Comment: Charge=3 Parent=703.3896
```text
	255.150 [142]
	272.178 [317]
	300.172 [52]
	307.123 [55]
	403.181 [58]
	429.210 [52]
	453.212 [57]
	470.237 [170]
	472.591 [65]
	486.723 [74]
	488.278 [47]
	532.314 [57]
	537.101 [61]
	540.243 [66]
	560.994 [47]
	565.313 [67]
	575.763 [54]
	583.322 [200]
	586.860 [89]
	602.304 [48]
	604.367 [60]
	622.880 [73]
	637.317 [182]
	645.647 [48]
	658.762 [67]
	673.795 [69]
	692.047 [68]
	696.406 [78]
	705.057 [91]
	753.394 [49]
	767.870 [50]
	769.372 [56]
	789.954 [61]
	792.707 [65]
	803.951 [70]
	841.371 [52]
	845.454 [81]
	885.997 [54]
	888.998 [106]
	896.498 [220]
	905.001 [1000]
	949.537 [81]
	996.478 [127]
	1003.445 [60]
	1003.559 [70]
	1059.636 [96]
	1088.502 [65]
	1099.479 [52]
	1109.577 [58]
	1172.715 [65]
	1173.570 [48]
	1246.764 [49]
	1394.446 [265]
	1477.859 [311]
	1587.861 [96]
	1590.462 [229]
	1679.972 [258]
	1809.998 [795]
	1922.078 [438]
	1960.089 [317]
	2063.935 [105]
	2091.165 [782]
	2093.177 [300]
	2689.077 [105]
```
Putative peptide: WIETTAYALLHLLLHEGK (high)
Elemental formula: C100H154N24O26
Precursor mass error: +0.2 ppm
Intensity explained: 39%
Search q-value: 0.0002
Specificity: one end was not made by the enzyme
Interpreted peaks: {"a2": 272.178, "b2": 300.172, "ETTA internal": 403.181, "b3": 429.210, "y4-NH3": 453.212, "y4": 470.237, "y5-H2O": 565.313, "y5": 583.322, "y10^2": 586.860, "y6": 696.406, "y14^2": 789.954, "y16-NH3^2": 896.498, "y16^2": 905.001, "y9": 1059.636, "y10": 1172.715, "y13": 1477.859, "y15": 1679.972, "y17": 1922.078}

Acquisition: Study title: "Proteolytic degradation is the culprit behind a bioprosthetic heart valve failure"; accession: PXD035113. The sample was prepared from Homo sapiens. Proteins were subjected to digestion with trypsin. The peptides were measured on maXis.